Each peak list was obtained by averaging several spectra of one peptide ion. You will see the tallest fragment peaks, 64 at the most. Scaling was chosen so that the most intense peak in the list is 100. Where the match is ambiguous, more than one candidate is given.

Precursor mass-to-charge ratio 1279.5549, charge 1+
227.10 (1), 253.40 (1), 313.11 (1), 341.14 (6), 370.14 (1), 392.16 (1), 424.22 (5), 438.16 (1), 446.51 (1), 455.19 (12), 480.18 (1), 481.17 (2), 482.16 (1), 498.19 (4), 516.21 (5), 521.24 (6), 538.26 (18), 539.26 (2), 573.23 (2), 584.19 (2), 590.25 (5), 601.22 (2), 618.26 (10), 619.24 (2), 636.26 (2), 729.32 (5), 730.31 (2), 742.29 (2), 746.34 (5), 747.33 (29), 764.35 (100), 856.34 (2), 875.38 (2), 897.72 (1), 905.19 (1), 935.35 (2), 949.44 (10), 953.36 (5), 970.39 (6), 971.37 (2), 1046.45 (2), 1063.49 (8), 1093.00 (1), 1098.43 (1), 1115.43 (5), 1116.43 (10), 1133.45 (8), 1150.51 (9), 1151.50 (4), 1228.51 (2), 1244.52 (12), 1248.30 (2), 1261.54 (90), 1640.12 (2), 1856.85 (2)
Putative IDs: {"ESNGQPENNYK": 0.99}
Modifications: none | Matched intensity: 84% | Bonds covered: 8 of 10 | Order not shown by the fragments: G4-Q5, P6-E7
Peak identities:
227.10 1 int PE
253.40 1 ?
313.11 1 ?
341.14 6 int PEN
370.14 1 ?
392.16 1 int NNY
424.22 5 y3
438.16 1 ?
446.51 1 ?
455.19 12 int PENN
480.18 1 ?
481.17 2 ?
482.16 1 ?
498.19 4 b5-H2O
516.21 5 b5
521.24 6 ?
538.26 18 y4
539.26 2 y4 13C
573.23 2 ?
584.19 2 ?
590.25 5 ?
601.22 2 ?
618.26 10 int PENNY
619.24 2 ?
636.26 2 ?
729.32 5 ?
730.31 2 ?
742.29 2 b7
746.34 5 y6-H2O
747.33 29 y6-NH3
764.35 100 y6
856.34 2 b8
875.38 2 y7-NH3
897.72 1 ?
905.19 1 ?
935.35 2 ?
949.44 10 y8
953.36 5 b9-NH3
970.39 6 b9
971.37 2 ?
1046.45 2 y9-NH3
1063.49 8 y9
1093.00 1 ?
1098.43 1 ?
1115.43 5 b10-H2O
1116.43 10 b10-NH3
1133.45 8 b10
1150.51 9 y10
1151.50 4 ?
1228.51 2 ?
1244.52 12 ?
1248.30 2 ?
1261.54 90 p-H2O
1640.12 2 ?
1856.85 2 ?

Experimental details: Fragmentation was carried out by HCD.